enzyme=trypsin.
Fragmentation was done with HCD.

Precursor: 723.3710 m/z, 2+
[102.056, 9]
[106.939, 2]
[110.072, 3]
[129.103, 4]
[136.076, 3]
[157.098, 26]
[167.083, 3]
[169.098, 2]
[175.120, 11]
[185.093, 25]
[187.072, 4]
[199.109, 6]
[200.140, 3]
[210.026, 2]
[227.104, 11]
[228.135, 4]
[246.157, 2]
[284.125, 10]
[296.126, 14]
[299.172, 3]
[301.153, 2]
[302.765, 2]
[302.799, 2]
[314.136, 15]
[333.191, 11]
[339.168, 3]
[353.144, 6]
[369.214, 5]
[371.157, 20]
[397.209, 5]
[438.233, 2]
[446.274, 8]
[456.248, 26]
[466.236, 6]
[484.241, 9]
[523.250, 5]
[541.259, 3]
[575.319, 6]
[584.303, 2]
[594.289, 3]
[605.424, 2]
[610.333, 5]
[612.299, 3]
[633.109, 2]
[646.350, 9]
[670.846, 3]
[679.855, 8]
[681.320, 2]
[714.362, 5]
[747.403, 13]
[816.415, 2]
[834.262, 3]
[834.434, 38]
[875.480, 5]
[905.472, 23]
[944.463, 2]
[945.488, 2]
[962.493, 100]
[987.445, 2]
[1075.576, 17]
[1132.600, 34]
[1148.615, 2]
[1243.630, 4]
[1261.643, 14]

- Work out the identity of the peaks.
  102.06 (Imm-E) | 157.10 (a2) | 167.08 (b2-18) | 175.12 (y1) | 185.09 (b2) | 187.07 (internal Q[Deamidated]G) | 199.11 (internal PQ[Deamidated]-28) | 227.10 (internal PQ[Deamidated]) | 228.14 (internal GLG) | 246.16 (y2) | 284.13 (internal PQ[Deamidated]G) | 296.13 (b3-18) | 299.17 (internal GLGA) | 314.14 (b3) | 333.19 (y3) | 353.14 (b4-18) | 371.16 (b4) | 397.21 (internal PQ[Deamidated]GL) | 446.27 (y4) | 456.25 (a5) | 466.24 (b5-18) | 484.24 (b5) | 523.25 (b6-18) | 541.26 (b6) | 575.32 (y5) | 584.30 (a7) | 594.29 (b7-18) | 612.30 (b7) | 646.35 (y6) | 670.85 (y14-18^2) | 679.86 (y14^2) | 681.32 (b8-18) | 714.36 (p-18^2) | 747.40 (y7) | 834.43 (y8) | 905.47 (y9) | 962.49 (y10) | 1075.58 (y11) | 1132.60 (y12) | 1243.63 (y13-18) | 1261.64 (y13)

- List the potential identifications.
  SPQ[Deamidated]GLGASTAEISAR (firm, 99%)

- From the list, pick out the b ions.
  b2, b3, b4, b5, b6 and b7.